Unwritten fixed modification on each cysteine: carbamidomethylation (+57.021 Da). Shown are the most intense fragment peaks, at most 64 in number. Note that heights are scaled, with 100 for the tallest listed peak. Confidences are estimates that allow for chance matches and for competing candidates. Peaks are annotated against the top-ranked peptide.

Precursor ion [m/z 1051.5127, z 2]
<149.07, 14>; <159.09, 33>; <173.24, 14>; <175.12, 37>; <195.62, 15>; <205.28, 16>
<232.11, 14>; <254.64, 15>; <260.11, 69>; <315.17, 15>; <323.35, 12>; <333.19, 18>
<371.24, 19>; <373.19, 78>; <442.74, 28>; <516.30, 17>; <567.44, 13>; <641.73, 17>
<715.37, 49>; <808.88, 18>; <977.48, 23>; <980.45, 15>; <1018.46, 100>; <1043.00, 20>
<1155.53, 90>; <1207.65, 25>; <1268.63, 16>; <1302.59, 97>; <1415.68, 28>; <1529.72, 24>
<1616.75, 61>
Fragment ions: 175.12 -> y1 | 371.24 -> y3 | 715.37 -> y6 | 1018.46 -> y9 | 1155.53 -> y10 | 1302.59 -> y11 | 1415.68 -> y12 | 1529.72 -> y13 | 1616.75 -> y14 | 808.88 -> y14^2 | 260.11 -> b2 | 373.19 -> b3 | 977.48 -> y17-17^2 | 232.11 -> a2 | 1043.00 -> parent-17^2 | 315.17 -> LSN internal
Call: MQLLSNLFHGMDENTPVR, probability 99%
PTMs: none
Explained intensity: 73%
Cleavages seen: 11 of 17
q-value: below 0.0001
Protein match: Eukaryotic translation initiation factor 3 subunit M (EIF3M, A0A8P4KPK7)
Protein positions: 123-140
Species: Dicentrarchus labrax
Observed mass: 2101.011 Da
Residues whose order the peaks leave open: M1-Q2, G10-D12, E13-T15, P16-V17

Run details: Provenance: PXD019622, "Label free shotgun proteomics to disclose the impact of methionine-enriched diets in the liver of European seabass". Organism(s): Dicentrarchus labrax. The sample: material: liver; time: 85 days of feeding. Protein digestion was performed with trypsin. Mass spectrometer used: Q Exactive.